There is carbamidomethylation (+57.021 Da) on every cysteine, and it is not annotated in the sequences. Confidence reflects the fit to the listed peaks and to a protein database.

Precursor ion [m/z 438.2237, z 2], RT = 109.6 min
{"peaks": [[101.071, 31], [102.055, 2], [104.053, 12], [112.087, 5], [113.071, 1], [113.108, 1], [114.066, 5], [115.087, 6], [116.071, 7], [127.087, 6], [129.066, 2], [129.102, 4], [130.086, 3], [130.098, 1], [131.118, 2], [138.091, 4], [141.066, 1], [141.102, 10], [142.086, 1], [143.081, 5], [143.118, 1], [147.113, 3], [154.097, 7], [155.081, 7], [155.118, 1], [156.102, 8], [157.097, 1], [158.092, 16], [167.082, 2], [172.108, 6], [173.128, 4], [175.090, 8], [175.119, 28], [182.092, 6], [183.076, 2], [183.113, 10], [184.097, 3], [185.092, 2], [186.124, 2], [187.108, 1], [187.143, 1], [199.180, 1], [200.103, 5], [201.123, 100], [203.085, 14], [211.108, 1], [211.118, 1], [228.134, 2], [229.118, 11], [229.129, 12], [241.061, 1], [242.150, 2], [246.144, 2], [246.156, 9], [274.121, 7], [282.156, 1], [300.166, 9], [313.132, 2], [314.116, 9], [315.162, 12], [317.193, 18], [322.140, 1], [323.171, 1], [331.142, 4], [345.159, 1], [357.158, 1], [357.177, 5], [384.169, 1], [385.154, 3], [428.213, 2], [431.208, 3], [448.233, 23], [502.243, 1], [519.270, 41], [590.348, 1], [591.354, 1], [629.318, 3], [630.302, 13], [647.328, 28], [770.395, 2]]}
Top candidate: DLQAMAAR - 0.99
Modifications: none | Molecular formula: C35H62N12O12S | Theoretical neutral mass: 874.4331 Da | Precursor mass error: -0.3 ppm | Share of listed intensity explained: 70% | Cleavages seen: 6 of 7 | Order taken from the database: D1-L2
Marked peaks: y1 +R (175.119), y2 +A (246.156), y3 +A (317.193), y4 +M (448.233), y5 +A (519.270), y6 +Q (647.328), b2 +DL (229.118), b3 +Q (357.177), b4 +A (428.213), y1-NH3 (158.092), y2-NH3 (229.129), y3-NH3 (300.166), y4-NH3 (431.208), y5-NH3 (502.243), b2-H2O (211.108), a2 (201.123), int(AA-CO) (115.087), int(AA) (143.081), int(QA-CO) (172.108), int(AM-CO) (175.090), int(QA) (200.103), int(AM) (203.085), int(LQ) (242.150), int(AMA) (274.121), int(QAM) (331.142), int(AMAA) (345.159), imm Q (101.071), imm M (104.053), imm R-NH3 (112.087)

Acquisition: The sample was prepared from Brugia malayi. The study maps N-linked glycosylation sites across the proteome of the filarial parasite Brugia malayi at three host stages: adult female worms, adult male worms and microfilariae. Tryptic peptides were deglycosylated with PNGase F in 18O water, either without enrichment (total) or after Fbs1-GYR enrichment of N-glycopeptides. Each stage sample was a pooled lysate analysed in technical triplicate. Recorded for this sample: material: whole worms; time: adult male; treatment: PNGase F deglycosylation in 18O water; extract: total tryptic peptides (no enrichment). Peptides were produced with trypsin as the protease. MS instrument: Q Exactive.